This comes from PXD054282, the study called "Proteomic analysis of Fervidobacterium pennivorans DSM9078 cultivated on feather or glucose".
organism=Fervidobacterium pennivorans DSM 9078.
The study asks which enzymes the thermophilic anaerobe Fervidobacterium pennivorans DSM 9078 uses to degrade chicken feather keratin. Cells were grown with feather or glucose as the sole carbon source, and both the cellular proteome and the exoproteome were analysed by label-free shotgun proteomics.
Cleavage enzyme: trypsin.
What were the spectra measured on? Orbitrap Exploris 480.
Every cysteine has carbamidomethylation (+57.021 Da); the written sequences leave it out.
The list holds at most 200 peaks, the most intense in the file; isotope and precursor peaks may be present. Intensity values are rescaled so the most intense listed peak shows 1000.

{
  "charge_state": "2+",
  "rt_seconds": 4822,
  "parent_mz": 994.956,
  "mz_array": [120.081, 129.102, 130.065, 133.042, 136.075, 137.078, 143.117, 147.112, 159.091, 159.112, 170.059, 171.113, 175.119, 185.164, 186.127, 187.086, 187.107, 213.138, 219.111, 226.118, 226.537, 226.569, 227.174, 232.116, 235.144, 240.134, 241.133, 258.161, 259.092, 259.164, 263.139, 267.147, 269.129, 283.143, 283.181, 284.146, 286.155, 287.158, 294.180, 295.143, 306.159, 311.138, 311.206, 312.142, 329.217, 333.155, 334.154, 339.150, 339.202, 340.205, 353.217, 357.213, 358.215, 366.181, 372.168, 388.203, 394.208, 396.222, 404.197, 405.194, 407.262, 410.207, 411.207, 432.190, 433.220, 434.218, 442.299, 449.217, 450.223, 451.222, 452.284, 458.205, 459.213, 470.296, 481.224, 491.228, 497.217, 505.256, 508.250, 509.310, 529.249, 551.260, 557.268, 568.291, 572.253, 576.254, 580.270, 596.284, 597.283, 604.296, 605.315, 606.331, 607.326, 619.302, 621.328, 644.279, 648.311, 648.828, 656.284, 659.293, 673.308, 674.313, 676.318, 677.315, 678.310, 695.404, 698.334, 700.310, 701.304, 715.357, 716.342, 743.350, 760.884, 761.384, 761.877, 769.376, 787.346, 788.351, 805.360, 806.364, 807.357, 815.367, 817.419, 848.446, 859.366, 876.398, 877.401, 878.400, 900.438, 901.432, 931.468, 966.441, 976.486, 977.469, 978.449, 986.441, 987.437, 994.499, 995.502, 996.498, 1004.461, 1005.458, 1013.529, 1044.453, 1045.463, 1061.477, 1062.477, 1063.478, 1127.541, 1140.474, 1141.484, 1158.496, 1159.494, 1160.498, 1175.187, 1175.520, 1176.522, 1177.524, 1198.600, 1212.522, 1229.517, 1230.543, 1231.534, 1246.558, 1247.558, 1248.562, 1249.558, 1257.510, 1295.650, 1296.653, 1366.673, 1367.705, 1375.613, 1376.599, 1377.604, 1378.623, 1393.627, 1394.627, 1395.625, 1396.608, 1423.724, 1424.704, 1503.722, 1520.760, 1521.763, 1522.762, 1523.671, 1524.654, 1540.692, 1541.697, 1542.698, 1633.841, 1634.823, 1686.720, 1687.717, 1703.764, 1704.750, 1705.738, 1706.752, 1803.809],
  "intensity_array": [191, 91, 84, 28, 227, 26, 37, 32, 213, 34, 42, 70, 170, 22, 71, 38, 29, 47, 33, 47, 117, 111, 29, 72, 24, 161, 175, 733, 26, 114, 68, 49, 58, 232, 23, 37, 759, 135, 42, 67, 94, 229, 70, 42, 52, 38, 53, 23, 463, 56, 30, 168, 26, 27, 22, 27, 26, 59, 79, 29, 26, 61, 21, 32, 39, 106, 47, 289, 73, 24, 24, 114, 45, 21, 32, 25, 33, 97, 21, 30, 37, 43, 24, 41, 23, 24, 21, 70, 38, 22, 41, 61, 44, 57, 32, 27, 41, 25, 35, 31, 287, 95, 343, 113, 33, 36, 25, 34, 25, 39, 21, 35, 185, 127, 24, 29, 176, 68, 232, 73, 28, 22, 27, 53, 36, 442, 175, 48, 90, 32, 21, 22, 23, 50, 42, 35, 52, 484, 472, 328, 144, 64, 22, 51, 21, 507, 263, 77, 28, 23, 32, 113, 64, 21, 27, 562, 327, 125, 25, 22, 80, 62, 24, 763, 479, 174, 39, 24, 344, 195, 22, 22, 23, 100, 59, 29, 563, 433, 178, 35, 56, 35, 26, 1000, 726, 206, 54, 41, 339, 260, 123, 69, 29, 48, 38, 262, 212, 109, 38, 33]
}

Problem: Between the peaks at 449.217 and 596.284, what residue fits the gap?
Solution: The spacing of 147.067 matches phenylalanine (F), whose residue mass is 147.068.

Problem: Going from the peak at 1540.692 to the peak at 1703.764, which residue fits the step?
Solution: The gap comes to 163.072. The residue that fits is tyrosine (Y), residue mass 163.063.

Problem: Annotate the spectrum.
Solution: 1246.558 is y12, 286.155 is b2, 258.161 is a2, 1393.627 is y13, 1175.520 is y11, 1061.477 is y10, 1247.558 is y12 13C, 876.398 is y8, 1394.627 is y13 13C, 676.318 is y6, 1540.692 is y14, 1176.522 is y11 13C, 449.217 is b3, 1062.477 is y10 13C, 1703.764 is y15, 1541.697 is y14 13C, 283.143 is int(YF-CO), 805.360 is y7, 311.138 is int(YF), 136.075 is Y immonium, 159.091 is W immonium, 120.081 is F immonium, 1395.625 is y13 13C2, 787.346 is y7-H2O, 877.401 is y8 13C, 1248.562 is y12 13C2, 175.119 is y1, 1004.461 is y9, 287.158 is b2 13C, 1177.524 is y11 13C2, 1542.698 is y14 13C2, 458.205 is int(YFF), 259.164 is a2 13C, 1158.496 is y11-NH3, 677.315 is y6 13C, 434.218 is y3, 1376.599 is y13-NH3, 505.256 is y4, 306.159 is y2, 1063.478 is y10 13C2, 806.364 is y7 13C, 450.223 is b3 13C, 596.284 is b4, 263.139 is int(VY), 788.351 is y7-H2O 13C, 295.143 is int(FF), 1159.494 is y11-NH3 13C, 1005.458 is y9 13C, 410.207 is int(VYF), 1377.604 is y13-NH3 13C, 619.302 is y5, 1523.671 is y14-NH3, 987.437 is y9-NH3, 1044.453 is y10-NH3, 267.147 is int(FF-CO), 878.400 is y8 13C2, 1686.720 is y15-NH3, 312.142 is int(YF) 13C, 568.291 is a4, 715.357 is a5, 1249.558 is y12 13C3, 597.283 is b4 13C, 1687.717 is y15-NH3 13C, 333.155 is int(FAN), 284.146 is int(YF-CO) 13C, 859.366 is y8-NH3, 986.441 is prec-NH3 2+, 743.350 is b5, 219.111 is int(FA), 659.293 is y6-NH3, 366.181 is int(FFA), 137.078 is Y immonium 13C, 235.144 is int(VY-CO), 451.222 is b3 13C2, 1375.613 is y13-H2O, 1045.463 is y10-NH3 13C, 411.207 is int(VYF) 13C, 1160.498 is y11-NH3 13C2

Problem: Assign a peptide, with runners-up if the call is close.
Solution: WVYFFANGQAEGNAQMR (prob. 0.99)
Looks chimeric with: GISVIPGAPANLINPPSGCR (2+, m/z 995.53): 171.113 is b2, 357.213 is b4, 470.296 is b5, 576.254 is y5, 673.308 is y6, 695.404 is b8, 900.438 is y8, 1198.600 is y11, 1295.650 is y12, 1520.760 is y15, 1633.841 is y16